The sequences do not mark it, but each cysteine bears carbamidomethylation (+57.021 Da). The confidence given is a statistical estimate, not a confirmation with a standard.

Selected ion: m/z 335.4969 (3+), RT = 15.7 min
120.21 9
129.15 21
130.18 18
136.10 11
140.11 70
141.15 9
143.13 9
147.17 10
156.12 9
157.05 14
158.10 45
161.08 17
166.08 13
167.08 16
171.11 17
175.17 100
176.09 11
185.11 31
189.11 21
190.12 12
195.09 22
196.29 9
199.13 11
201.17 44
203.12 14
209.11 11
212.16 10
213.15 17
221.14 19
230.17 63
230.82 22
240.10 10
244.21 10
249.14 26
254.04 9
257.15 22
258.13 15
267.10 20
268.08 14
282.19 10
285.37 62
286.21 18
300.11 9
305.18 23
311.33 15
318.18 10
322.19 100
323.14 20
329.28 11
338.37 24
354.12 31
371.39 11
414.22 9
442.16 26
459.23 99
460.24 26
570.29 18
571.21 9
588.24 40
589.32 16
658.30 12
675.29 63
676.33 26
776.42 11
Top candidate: VETSEHFR
Assignment confidence: 90%
Elemental formula: C43H65N13O15
Monoisotopic mass: 1003.4723 Da
Precursor error: -3.4 ppm
Explained intensity: 48%
Bond coverage: 6 of 7
Precursor neutral mass: 1003.469 Da
What each peak is:
120.21: immonium F
157.05: y1-H2O
158.10: y1-NH3
175.17: y1
201.17: a2
209.11: b4^2+
230.17: y3^2+
305.18: y2-NH3
322.19: y2
338.37: y5^2+
442.16: y3-NH3
459.23: y3
460.24: y3 isotope
588.24: y4
589.32: y4 isotope
675.29: y5
676.33: y5 isotope
776.42: y6

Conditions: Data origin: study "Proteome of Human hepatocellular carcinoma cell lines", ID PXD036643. Organism: Homo sapiens. Recorded for this sample: run type: fraction series; strain: HCCLM3; material: cultured cells; health: hepatocellular carcinoma; medium: DMEM with 10% fetal bovine serum; extract: whole-cell lysate tryptic peptides, high-pH reversed-phase fractionated; fraction: 1. Protease for the digest: trypsin. The measurements used Q Exactive HF as the mass spectrometer and HCD for fragmentation. The fragment scans are low resolution (about ±0.5 m/z).